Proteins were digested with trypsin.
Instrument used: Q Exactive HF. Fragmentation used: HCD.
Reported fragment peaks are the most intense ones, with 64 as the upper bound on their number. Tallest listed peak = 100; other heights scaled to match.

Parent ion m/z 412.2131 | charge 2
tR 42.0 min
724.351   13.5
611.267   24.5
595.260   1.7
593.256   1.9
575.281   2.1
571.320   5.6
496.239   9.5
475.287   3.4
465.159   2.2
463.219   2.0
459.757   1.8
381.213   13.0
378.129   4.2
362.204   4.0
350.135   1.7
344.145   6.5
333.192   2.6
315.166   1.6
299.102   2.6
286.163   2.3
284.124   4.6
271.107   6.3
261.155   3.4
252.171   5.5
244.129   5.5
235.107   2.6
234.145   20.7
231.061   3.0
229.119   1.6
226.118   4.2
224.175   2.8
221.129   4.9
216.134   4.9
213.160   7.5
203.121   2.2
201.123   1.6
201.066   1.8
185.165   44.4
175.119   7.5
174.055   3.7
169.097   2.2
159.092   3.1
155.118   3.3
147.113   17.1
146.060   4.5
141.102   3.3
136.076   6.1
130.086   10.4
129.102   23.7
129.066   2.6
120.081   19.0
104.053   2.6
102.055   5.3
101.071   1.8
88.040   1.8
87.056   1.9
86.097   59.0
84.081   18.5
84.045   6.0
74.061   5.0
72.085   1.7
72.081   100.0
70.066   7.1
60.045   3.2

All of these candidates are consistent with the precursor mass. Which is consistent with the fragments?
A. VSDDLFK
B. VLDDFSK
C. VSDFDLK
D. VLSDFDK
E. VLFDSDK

Answer: B
Per candidate, the matched b and y ions number 2 for A, 7 for B, 2 for C, 4 for D and 4 for E.

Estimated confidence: confident, 99%
What each peak is: {"y(1)": 147.11, "y(2)": 234.15, "y(3)": 381.21, "y(4)": 496.24, "y(5)": 611.27, "y(6)": 724.35, "b(2)": 213.16, "y(1)-H2O": 129.10, "y(1)-NH3": 130.09, "y(2)-H2O": 216.13, "y(5)-H2O": 593.26, "a(2)": 185.17, "int(LD-CO)": 201.12, "int(LD)": 229.12, "int(DD)": 231.06, "int(FS)": 235.11, "int(LDD)": 344.15, "int(DFS)": 350.14, "int(DDF)": 378.13, "int(DDFS)": 465.16, "imm. S": 60.05, "imm. V": 72.08, "imm. K-NH3": 84.08, "imm. L/I": 86.10, "imm. D": 88.04, "imm. F": 120.08}